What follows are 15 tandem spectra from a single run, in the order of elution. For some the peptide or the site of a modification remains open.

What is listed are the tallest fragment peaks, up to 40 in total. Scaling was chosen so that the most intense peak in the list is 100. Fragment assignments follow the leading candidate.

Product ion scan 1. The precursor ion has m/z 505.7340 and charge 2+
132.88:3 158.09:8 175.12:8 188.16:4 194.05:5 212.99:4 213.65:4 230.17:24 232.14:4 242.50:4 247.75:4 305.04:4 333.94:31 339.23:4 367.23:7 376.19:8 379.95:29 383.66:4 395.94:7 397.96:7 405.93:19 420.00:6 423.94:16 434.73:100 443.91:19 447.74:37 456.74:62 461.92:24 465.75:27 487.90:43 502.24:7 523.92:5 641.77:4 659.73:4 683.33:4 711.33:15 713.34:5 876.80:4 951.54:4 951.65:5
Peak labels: y_1 +R (175.12), y_2 +G (232.14), y_4 +GS (376.19), b_1 +(+229.16)-H (367.23), y_1-NH3 (158.09), a_1 (339.23), precursor-H3PO4^2 (456.74), tag ion (230.17)
Peptide call: (+229.16)-HTS(+79.97)GSGR (tentative); alternatively (+229.16)-HT(+79.97)SGSGR (speculative)
Same sequence; the site is what is uncertain.

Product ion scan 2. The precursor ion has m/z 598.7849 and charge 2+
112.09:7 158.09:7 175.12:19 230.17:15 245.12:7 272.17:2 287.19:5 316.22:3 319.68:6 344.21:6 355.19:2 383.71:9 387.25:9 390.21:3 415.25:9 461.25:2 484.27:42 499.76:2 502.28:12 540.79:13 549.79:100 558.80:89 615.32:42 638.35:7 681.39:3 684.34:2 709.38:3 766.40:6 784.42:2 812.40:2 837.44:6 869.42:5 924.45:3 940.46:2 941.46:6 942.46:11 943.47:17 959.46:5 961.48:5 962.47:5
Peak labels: y_1 +R (175.12), y_4 +GAS (390.21), y_5 +A (461.25), y_7 +PG (615.32), b_1 +(+229.16)-G (287.19), b_2 +G (344.21), b_3 +A (415.25), y_1-NH3 (158.09), y_2-NH3 (245.12), y_8-H3PO4 (684.34), y_10-H3PO4 (812.40), b_4-H3PO4 (484.27), b_6-H3PO4 (638.35), b_7-H3PO4 (709.38), b_8-H3PO4 (766.40), b_9-H3PO4 (837.44), a_2 (316.22), a_3 (387.25), precursor-H3PO4^2 (549.79), imm R-NH3 (112.09), tag ion (230.17)
Peptide call: (+229.16)-GGAS(+79.97)PGAGASR (firm)

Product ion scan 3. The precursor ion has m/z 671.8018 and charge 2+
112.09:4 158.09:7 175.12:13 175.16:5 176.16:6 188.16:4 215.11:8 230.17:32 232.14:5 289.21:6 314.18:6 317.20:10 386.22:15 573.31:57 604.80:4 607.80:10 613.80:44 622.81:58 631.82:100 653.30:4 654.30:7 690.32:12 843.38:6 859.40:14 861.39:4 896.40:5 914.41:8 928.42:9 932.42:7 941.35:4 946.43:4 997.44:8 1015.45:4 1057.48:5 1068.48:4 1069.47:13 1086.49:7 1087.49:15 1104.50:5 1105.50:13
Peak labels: y_1 +R (175.12), y_2 +G (232.14), y_7 (573.31), y_11 (859.40), b_1 +(+229.16)-S (317.20), b_9 (941.35), y_1-NH3 (158.09), y_2-NH3 (215.11), y_3-NH3 (314.18), y_12-H3PO4 (928.42), b_2-H3PO4 (386.22), b_9-H3PO4 (843.38), b_10-H3PO4 (914.41), a_1 (289.21), precursor-H3PO4^2 (622.81), imm R-NH3 (112.09), tag ion (230.17)
Peptide call: (+229.16)-SS(+79.97)GGGDGGGAVGR (good)

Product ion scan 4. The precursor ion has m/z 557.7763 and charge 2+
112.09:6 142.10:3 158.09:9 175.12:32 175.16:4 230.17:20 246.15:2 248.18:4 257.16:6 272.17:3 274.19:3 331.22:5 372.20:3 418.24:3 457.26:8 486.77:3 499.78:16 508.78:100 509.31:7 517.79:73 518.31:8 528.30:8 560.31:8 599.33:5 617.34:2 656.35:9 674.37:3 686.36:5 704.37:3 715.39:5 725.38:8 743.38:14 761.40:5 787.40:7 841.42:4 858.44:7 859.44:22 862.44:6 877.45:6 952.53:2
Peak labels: y_1 +R (175.12), y_2 +V (274.19), y_4 +GS (418.24), y_6 +AA (560.31), b_1 +(+229.16)-T (331.22), y_1-NH3 (158.09), y_2-NH3 (257.16), y_8-H3PO4 (686.36), b_3-H3PO4 (457.26), b_4-H3PO4 (528.30), b_5-H3PO4 (599.33), b_6-H3PO4 (656.35), b_7-H3PO4 (743.38), precursor-H3PO4^2 (508.78), imm R-NH3 (112.09), tag ion (230.17)
Peptide call: (+229.16)-TGS(+79.97)AAGSVR (good); alternatively (+229.16)-T(+79.97)GSAAGSVR (speculative)
Same sequence; the site is what is uncertain.

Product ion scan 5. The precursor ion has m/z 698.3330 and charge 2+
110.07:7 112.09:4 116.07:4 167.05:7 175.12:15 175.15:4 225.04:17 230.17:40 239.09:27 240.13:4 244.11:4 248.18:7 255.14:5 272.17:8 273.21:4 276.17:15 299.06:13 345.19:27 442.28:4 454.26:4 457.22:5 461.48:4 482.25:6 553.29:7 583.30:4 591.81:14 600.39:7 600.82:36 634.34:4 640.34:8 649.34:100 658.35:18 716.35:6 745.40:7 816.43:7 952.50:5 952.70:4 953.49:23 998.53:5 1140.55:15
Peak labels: y_1 +P (116.07), y_2 +R (272.17), y_4 +GI (442.28), b_1 +(+229.16)-D (345.19), b_2 +H (482.25), b_3 +A (553.29), b_4 +Y (716.35), y_2-NH3 (255.14), y_7-H3PO4 (745.40), y_8-H3PO4 (816.43), y_9-H3PO4 (953.49), b_7-H3PO4^2 (457.22), b_9-H3PO4^2 (591.81), a_2 (454.26), precursor-H3PO4^2 (649.34), imm H (110.07), imm R-NH3 (112.09), tag ion (230.17)
Peptide call: (+229.16)-DHAYAS(+79.97)GIRP (firm)

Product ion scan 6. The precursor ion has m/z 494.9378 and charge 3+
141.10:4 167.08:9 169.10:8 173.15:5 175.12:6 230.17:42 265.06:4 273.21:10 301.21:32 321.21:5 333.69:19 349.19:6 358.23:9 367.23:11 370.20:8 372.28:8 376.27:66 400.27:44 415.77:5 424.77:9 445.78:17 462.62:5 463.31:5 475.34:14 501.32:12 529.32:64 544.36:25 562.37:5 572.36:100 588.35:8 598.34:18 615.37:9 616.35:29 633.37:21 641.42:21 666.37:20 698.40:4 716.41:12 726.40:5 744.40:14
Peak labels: y_1 +K(+229.16) (376.27), y_2 +V (475.34), y_4^2 +PS(+79.97) (370.20), b_1 +(+229.16)-A (301.21), b_2 +V (400.27), b_3 +E (529.32), b_4 +S (616.35), b_5 +Q (744.40), y_3-H3PO4 (544.36), y_4-H3PO4 (641.42), y_4-H3PO4^2 (321.21), b_4-H2O (598.34), b_5-H2O (726.40), a_1 (273.21), a_2 (372.28), a_3 (501.32), a_4 (588.35), a_5 (716.41), int PS(+79.97) (265.06), tag ion (230.17)
Peptide call: (+229.16)-AVESQPS(+79.97)VK(+229.16) (firm)

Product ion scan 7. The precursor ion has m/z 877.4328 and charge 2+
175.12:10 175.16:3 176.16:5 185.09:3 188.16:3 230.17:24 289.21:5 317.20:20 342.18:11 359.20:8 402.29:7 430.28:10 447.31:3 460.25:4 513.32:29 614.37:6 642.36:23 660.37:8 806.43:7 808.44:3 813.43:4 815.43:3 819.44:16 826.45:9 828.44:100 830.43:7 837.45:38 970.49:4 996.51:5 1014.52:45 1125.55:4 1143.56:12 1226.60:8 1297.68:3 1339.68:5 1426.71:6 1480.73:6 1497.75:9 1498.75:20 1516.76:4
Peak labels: y_1 +R (175.12), y_3 +PS (359.20), y_4 +T (460.25), y_8 (830.43), y_10 +PS (1014.52), y_11 +E (1143.56), b_1 +(+229.16)-S (317.20), b_2 +L (430.28), y_3-NH3 (342.18), y_10-H2O (996.51), y_11-H2O (1125.55), y_12-H3PO4 (1226.60), y_13-H3PO4 (1339.68), b_3-H3PO4 (513.32), b_4-H3PO4 (642.36), b_6-H3PO4 (826.45), b_11-H3PO4 (1297.68), a_1 (289.21), a_2 (402.29), precursor-H3PO4^2 (828.44), int PS (185.09), tag ion (230.17)
Peptide call: (+229.16)-SLT(+79.97)EPSPSSVTPSR (firm)

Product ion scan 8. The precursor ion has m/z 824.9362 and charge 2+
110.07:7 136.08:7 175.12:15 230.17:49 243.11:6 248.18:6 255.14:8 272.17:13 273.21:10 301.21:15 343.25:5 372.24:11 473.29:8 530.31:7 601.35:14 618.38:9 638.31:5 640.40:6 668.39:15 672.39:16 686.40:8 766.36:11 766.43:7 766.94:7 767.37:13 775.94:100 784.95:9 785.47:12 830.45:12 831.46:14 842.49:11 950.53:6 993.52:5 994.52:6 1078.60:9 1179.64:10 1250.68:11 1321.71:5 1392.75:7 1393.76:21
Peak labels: y_1 +R (175.12), y_2 +P (272.17), b_1 +(+229.16)-A (301.21), b_2 +A (372.24), b_3 +T (473.29), b_4 +G (530.31), b_5 +A (601.35), b_6 +A (672.39), b_7 +L (785.47), b_8 +G (842.49), y_2-NH3 (255.14), y_10-H3PO4 (950.53), y_12-H3PO4 (1078.60), y_13-H3PO4 (1179.64), y_14-H3PO4 (1250.68), a_1 (273.21), precursor-H3PO4^2 (775.94), tag ion (230.17)
Peptide call: (+229.16)-AATGAALGPS(+79.97)ASLPR (tentative); alternatively (+229.16)-AATGAALGPSAS(+79.97)LPR (tentative)
Same sequence; the site is what is uncertain.

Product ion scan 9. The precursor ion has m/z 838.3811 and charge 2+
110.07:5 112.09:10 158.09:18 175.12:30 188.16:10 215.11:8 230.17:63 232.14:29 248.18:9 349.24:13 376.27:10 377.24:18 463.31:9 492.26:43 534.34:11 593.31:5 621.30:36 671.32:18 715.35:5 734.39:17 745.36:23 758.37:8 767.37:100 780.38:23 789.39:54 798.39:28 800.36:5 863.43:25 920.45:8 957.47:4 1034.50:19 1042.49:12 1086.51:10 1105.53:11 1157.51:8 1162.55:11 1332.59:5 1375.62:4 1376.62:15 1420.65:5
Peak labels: y_1 +R (175.12), y_2 +G (232.14), b_1 +(+229.16)-F (377.24), b_2 +D (492.26), b_3 +E (621.30), b_4 +L (734.39), b_5 +E (863.43), b_6 +G (920.45), b_8 +GG (1034.50), b_9 +A (1105.53), b_10 +G (1162.55), y_1-NH3 (158.09), y_2-NH3 (215.11), y_9-H3PO4 (715.35), y_11-H3PO4 (957.47), y_12-H3PO4 (1086.51), a_1 (349.24), a_3 (593.31), precursor-H3PO4^2 (789.39), imm R-NH3 (112.09), tag ion (230.17)
Peptide call: (+229.16)-FDELEGGGAGT(+79.97)TGR (tentative); alternatively (+229.16)-FDELEGGGAGTT(+79.97)GR (tentative)
Same sequence; the site is what is uncertain.

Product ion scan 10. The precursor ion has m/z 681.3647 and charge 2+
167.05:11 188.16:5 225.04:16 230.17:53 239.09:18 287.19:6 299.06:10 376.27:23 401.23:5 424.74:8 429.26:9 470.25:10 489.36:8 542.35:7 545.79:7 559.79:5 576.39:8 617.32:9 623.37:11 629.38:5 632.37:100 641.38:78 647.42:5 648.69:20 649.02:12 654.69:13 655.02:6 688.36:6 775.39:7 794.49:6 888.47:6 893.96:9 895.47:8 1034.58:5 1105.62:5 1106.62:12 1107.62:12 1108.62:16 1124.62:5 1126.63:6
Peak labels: y_1 +K(+229.16) (376.27), y_2 +L (489.36), y_3 +S (576.39), y_4 +A (647.42), y_5 +F (794.49), b_1 +(+229.16)-G (287.19), b_3 +GG (401.23), b_4-H3PO4 (470.25), b_5-H3PO4 (617.32), b_6-H3PO4 (688.36), b_7-H3PO4 (775.39), b_8-H3PO4 (888.47), precursor-H3PO4^2 (632.37), tag ion (230.17)
Peptide call: (+229.16)-GGGS(+79.97)FASLK(+229.16) (firm)

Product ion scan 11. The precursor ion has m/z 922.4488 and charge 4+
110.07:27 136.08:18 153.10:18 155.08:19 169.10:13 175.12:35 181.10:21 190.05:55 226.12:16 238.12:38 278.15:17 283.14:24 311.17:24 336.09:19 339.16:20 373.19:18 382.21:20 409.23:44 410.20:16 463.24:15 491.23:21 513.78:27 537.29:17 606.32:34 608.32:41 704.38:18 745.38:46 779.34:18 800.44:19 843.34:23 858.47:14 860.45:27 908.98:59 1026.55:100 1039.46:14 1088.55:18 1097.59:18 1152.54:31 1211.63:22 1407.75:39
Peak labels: y_1 +R (175.12), y_3 +PH (409.23), y_4 +Q (537.29), y_5 +A (608.32), y_6 +H (745.38), y_6^2 (373.19), y_7 +L (858.47), y_9 +PA (1026.55), y_9^2 (513.78), y_10 +A (1097.59), y_11 +N (1211.63), y_11^2 (606.32), y_13 +PV (1407.75), y_13^2 (704.38), y_17^2 (860.45), y_18^2 +P (908.98), b_1 +(+42.01)-M(+15.99) (190.05), b_7 (843.34), b_9 +PV (1039.46), b_10 +L (1152.54), b_7-CH4SO (779.34), b_10-CH4SO (1088.55), int PG (155.08), int AP (169.10), int PQ (226.12), int PGQ (283.14), int PVN (311.17), int T(+79.97)PG (336.09), int PPGS (339.16), int APVN (382.21), int PPGSA (410.20), int PQAGH (491.23), imm H (110.07), imm Y (136.08)
Peptide call: (+42.01)-M(+15.99)YPQAGHPVLPGQT(+79.97)PGTPPGSAPVNAPALHAQPHR (tentative); alternatively (+42.01)-M(+15.99)YPQAGHPVLPGQTPGT(+79.97)PPGSAPVNAPALHAQPHR (speculative)
Same sequence; the site is what is uncertain.

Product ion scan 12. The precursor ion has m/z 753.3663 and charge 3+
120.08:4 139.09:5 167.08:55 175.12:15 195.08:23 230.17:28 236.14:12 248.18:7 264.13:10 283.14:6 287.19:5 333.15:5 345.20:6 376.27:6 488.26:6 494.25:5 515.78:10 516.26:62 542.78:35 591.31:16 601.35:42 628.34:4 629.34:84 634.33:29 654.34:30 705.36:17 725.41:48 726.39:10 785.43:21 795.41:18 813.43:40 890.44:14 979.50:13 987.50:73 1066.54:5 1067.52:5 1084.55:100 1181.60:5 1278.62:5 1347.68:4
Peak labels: y_1 +R (175.12), y_6 (634.33), y_7 +A (705.36), y_9 +GQ (890.44), y_10 +P (987.50), y_10^2 (494.25), y_11 +P (1084.55), y_11^2 (542.78), y_12 +P (1181.60), y_12^2 (591.31), b_1 +(+229.16)-D (345.20), b_3 +GN (516.26), b_4 +L (629.34), b_5 +P (726.39), b_6 +S (813.43), y_11-H2O (1066.54), y_11-NH3 (1067.52), y_14-H3PO4 (1347.68), b_6-H2O (795.41), b_8-H3PO4 (979.50), a_3 (488.26), a_4 (601.35), a_6 (785.43), int PGQ (283.14), imm F (120.08), tag ion (230.17)
Peptide call: (+229.16)-DGNLPSPS(+79.97)PPPGQAPSAFGR (good)

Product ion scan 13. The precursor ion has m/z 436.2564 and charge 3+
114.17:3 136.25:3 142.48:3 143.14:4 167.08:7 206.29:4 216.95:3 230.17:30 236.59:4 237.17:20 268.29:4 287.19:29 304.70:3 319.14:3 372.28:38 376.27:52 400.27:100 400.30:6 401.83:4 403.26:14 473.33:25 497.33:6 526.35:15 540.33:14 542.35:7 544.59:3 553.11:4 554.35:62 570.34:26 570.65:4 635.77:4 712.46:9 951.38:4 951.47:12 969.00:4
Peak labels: y_1 +K(+229.16) (376.27), y_2 +P (473.33), y_2^2 (237.17), b_1 +(+229.16)-G (287.19), b_2 +L (400.27), b_3 +P (497.33), b_4 +G (554.35), y_3-H3PO4 (542.35), y_5-H3PO4 (712.46), a_2 (372.28), a_4 (526.35), tag ion (230.17)
Peptide call: (+229.16)-GLPGIS(+79.97)PK(+229.16) (firm)

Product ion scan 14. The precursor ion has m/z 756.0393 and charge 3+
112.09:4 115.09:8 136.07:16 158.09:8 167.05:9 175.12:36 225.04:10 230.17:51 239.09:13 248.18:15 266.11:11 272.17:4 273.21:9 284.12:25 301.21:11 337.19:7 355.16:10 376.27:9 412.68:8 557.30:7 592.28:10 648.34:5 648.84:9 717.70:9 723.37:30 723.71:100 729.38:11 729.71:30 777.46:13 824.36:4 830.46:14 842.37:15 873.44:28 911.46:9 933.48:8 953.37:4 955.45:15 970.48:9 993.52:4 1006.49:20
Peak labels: y_1 +R (175.12), b_1 +(+229.16)-A (301.21), b_3 +MC(+57.02) (592.28), b_5 +YS (842.37), b_6 +L (955.45), b_9^2 +LAR (648.34), y_1-NH3 (158.09), y_9-H3PO4 (873.44), b_5-H2O (824.36), b_15-H3PO4^2 (911.46), a_1 (273.21), precursor-H3PO4^3 (723.37), imm R-NH3 (112.09), imm Y (136.07), tag ion (230.17)
Peptide call: (+229.16)-AMC(+57.02)YSLLARPVSSSS(+79.97)ATR (speculative); alternatively (+229.16)-AMC(+57.02)YSLLARPVSS(+79.97)SSATR (speculative); alternatively (+229.16)-AMC(+57.02)YSLLARPVS(+79.97)SSSATR (speculative); alternatively (+229.16)-AMC(+57.02)YSLLARPVSSS(+79.97)SATR (speculative)
Same sequence; the site is what is uncertain.

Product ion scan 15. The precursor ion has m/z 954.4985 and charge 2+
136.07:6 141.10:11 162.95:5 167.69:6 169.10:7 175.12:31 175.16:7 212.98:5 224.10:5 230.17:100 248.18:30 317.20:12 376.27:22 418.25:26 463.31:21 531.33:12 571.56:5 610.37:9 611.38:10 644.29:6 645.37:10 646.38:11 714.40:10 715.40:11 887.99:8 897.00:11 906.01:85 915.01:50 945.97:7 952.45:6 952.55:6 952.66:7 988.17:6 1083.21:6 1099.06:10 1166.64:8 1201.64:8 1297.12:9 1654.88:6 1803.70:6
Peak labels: y_1 +K(+229.16) (376.27), y_2 +S (463.31), y_3 +F (610.37), b_1 +(+229.16)-S (317.20), b_2 +T (418.25), b_3 +L (531.33), b_4 +N (645.37), b_5-H3PO4 (714.40), tag ion (230.17)
Peptide call: (+229.16)-STLNS(+79.97)AQSTVFSK(+229.16) (fair); alternatively (+229.16)-STLNSAQS(+79.97)TVFSK(+229.16) (speculative); alternatively (+229.16)-STLNSAQST(+79.97)VFSK(+229.16) (speculative)
Same sequence; the site is what is uncertain.

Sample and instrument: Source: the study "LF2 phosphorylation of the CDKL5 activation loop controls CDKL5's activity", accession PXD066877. Sample species: Chlamydomonas reinhardtii. Recorded for this sample: method: TMT 6-plex, Q Exactive Plus. Proteins were subjected to digestion with trypsin. Precursors were fragmented using HCD.